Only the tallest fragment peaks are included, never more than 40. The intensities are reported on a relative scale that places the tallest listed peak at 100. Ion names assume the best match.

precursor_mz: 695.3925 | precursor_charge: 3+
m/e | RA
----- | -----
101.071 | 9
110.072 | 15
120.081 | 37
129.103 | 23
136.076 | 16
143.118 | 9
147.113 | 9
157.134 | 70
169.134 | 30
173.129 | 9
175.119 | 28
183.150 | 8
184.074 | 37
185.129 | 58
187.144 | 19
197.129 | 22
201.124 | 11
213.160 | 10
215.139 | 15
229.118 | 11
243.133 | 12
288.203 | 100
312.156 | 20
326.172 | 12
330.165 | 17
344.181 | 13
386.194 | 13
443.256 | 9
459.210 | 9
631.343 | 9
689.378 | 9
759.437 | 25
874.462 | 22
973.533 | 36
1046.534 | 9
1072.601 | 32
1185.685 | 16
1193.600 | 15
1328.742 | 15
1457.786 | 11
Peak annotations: y1 +R at 175.119, y2 +L at 288.203, y5 +VED at 631.343, y6 +K at 759.437, y7 +D at 874.462, y8 +V at 973.533, y9 +V at 1072.601, y10 +L at 1185.685, y11 +E(me) at 1328.742, y12 +E at 1457.786, b2 +IA at 185.129, a2 at 157.134, precursor-H2O+++ at 689.378, int TL-CO at 187.144, int TL-H2O at 197.129, int LD-CO at 201.124, int LV at 213.160, int TL at 215.139, int LD at 229.118, int LE at 243.133, int LDT-H2O at 312.156, int TLE-H2O at 326.172, int LDT at 330.165, int TLE at 344.181, int LEE(me) at 386.194, int DTLE at 459.210
Best candidate: IALDTLEE(me)LVVDKVEDLR (prob. 85%) / IALDTLE(me)ELVVDKVEDLR (prob. 5%)
PTMs: methylation on E8
Theoretical neutral mass: 2083.1413 Da
Cleavages seen: 11 of 17
Observed mass: 2083.156 Da
Order not shown by the fragments: I1-A2, L3-L6, V14-D16

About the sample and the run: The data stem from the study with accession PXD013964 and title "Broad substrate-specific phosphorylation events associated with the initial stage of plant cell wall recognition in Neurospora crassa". Organism of origin: Neurospora crassa. Conditions of this sample: strain: FGSC 2489; genotype: wild type; medium: Vogel's salts, pre-grown on 2% sucrose; treatment: D-galacturonic acid + L-rhamnose; dose: 1 mM each; time: 2 minute. The digesting enzyme was trypsin. Instrument used: Q Exactive.